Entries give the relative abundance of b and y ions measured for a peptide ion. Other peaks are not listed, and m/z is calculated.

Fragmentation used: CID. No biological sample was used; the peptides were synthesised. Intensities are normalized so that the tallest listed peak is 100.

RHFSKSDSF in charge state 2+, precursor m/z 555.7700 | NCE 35
166.0863 17 y1
253.1183 24 y2
264.6375 8 b4++
294.1673 22 b2
372.2010 5 b6++
409.1900 4 y7++
429.7145 60 b7++
441.2357 31 b3
455.1772 9 y4
473.2305 93 b8++
477.7194 100 y8++
583.2722 18 y5
656.3627 75 b5
670.3043 25 y6
817.3727 23 y7
858.4217 22 b7
945.4537 4 b8
954.4316 23 y8

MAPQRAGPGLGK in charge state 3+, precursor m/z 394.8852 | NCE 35
147.1128 1 y1
159.1128 1 y3++
187.6235 1 y4++
203.0849 33 b2
204.1343 4 y2
236.1499 1 y5++
264.6606 1 y6++
292.6523 1 b5++
300.1376 1 b3
300.1792 1 y7++
317.2183 1 y3
328.1709 100 b6++
356.6816 7 b7++
374.2398 2 y4
378.2298 1 y8++
433.7187 1 b9++
442.2591 2 y9++
471.2926 3 y5
490.2607 2 b10++
518.7715 2 b11++
526.3040 29 y11++
528.3140 1 y6
584.2973 1 b5
599.3511 1 y7
655.3344 1 b6
712.3559 1 b7
755.4523 1 y8
809.4087 1 b8
866.4301 1 b9
883.5108 1 y9

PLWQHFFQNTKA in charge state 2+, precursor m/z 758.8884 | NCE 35
218.1499 1 y2
319.1976 1 y3
397.2234 3 b3
405.2083 1 b6++
428.2216 1 y7++
433.2405 2 y4
496.7511 1 y8++
525.2820 4 b4
542.7718 1 b8++
561.2991 2 y5
599.7933 3 b9++
650.3171 7 b10++
653.8200 9 y10++
662.3409 6 b5
708.3675 7 y6
710.3621 3 y11++
714.3646 100 b11++
809.4093 6 b6
855.4359 6 y7
956.4777 7 b7
992.4948 11 y8
1084.5363 6 b8
1120.5535 3 y9
1198.5792 4 b9
1299.6270 5 b10
1306.6327 2 y10
1419.7168 1 y11

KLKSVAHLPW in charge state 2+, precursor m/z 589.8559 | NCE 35
205.0972 4 y1
242.1863 1 b2
302.1499 67 y2
312.1686 1 y5++
314.2130 1 b6++
370.2813 3 b3
382.7425 1 b7++
405.2189 1 y7++
415.2340 8 y3
439.2845 4 b8++
457.3133 1 b4
469.2664 2 y8++
487.8109 12 b9++
525.8083 5 y9++
552.2929 6 y4
556.3817 4 b5
623.3300 3 y5
627.4188 3 b6
722.3984 1 y6
764.4777 12 b7
809.4304 4 y7
877.5618 100 b8
937.5254 5 y8
974.6146 1 b9
1050.6095 4 y9

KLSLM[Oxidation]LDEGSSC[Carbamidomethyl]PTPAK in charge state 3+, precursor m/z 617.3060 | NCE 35
218.1499 1 y2
242.1863 3 b2
257.1552 4 y5++
295.1725 1 b5++
315.2027 35 y3
329.2183 2 b3
337.1705 8 y6++
351.7146 1 b6++
380.6866 12 y7++
409.2280 8 b7++
416.2504 4 y4
424.2025 6 y8++
442.3024 6 b4
452.7133 10 y9++
473.7493 15 b8++
502.2601 16 b9++
513.3031 100 y5
517.2346 7 y10++
545.7761 13 b10++
574.7480 6 y11++
589.2921 28 b11++
589.3378 28 b5
631.2901 4 y12++
669.3074 54 b12++
673.3338 38 y6
702.4219 8 b6
704.8078 3 y13++
717.8338 2 b13++
760.3658 37 y7
761.3498 11 y14++
768.3577 54 b14++
804.8658 4 y15++
817.4488 16 b7
847.3978 9 y8
852.4026 26 b16++
861.4078 2 y16++
904.4193 14 y9
946.4914 13 b8
1003.5129 8 b9
1033.4619 2 y10
1090.5449 7 b10
1148.4888 1 y11
1177.5769 3 b11
1337.6075 2 b12
1408.6083 1 y13
1535.7080 1 b14

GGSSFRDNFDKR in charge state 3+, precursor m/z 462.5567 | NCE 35
152.1106 2 y2++
175.1190 13 y1
202.0822 6 b3
209.6241 5 y3++
283.1583 11 y4++
289.1143 4 b4
303.2139 47 y2
340.1797 62 y5++
354.1590 3 b7++
411.1805 8 b8++
418.2408 85 y3
436.1827 12 b5
475.7438 21 y7++
484.7147 4 b9++
542.2281 9 b10++
549.2780 52 y8++
565.3093 26 y4
592.7940 100 y9++
606.2756 6 b11++
636.3100 46 y10++
664.8207 5 y11++
679.3522 3 y5
707.3107 26 b7
794.3792 2 y6
821.3536 6 b8
950.4802 1 y7
968.4221 1 b9
1083.4490 2 b10
1097.5487 1 y8

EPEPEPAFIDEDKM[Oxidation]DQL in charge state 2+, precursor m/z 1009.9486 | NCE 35
356.1452 6 b3
375.1874 2 y3
453.1980 1 b4
505.2108 1 y8++
522.2228 4 y4
582.2406 2 b5
635.2870 4 y10++
650.3178 13 y5
679.2933 1 b6
719.3320 17 y12++
749.3408 3 b13++
750.3304 12 b7
765.3447 16 y6
822.8585 2 b14++
832.3796 100 y14++
880.3720 28 b15++
894.3873 19 y7
896.9009 8 y15++
897.3989 9 b8
944.4013 3 b16++
945.4273 31 y16++
1010.4829 1 b9
1122.4983 46 y9
1125.5099 6 b10
1254.5525 3 b11
1269.5668 37 y10
1340.6039 3 y11
1369.5795 2 b12
1437.6566 69 y12
1497.6744 1 b13
1566.6992 1 y13
1644.7098 1 b14
1663.7520 5 y14
1759.7367 1 b15
1792.7946 1 y15
1887.7953 1 b16

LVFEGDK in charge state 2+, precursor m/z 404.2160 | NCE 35
147.1128 1 y1
213.1598 25 b2
262.1397 1 y2
298.1397 1 y5++
319.1612 2 y3
347.6740 1 y6++
360.2282 1 b3
448.2038 3 y4
489.2708 1 b4
546.2922 1 b5
595.2722 100 y5
661.3192 1 b6
694.3406 3 y6

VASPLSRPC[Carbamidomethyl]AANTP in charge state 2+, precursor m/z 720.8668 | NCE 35
217.1183 1 y2
258.1448 1 b3
331.1612 1 y3
355.1976 1 b4
356.2110 1 b7++
402.1983 1 y4
468.2816 1 b5
473.2354 1 y5
487.2296 1 y9++
520.2713 1 b10++
543.7717 1 y10++
555.3137 1 b6
555.7899 1 b11++
592.2980 12 y11++
612.8113 6 b12++
633.2661 1 y6
635.8141 10 y12++
663.3351 100 b13++
671.3326 1 y13++
730.3188 3 y7
808.4676 1 b8
886.4200 2 y8
968.4982 2 b9
973.4520 2 y9
1039.5353 4 b10
1086.5360 1 y10
1110.5724 5 b11
1183.5889 2 y11
1224.6154 6 b12
1270.6208 1 y12
1325.6631 3 b13
1341.6580 1 y13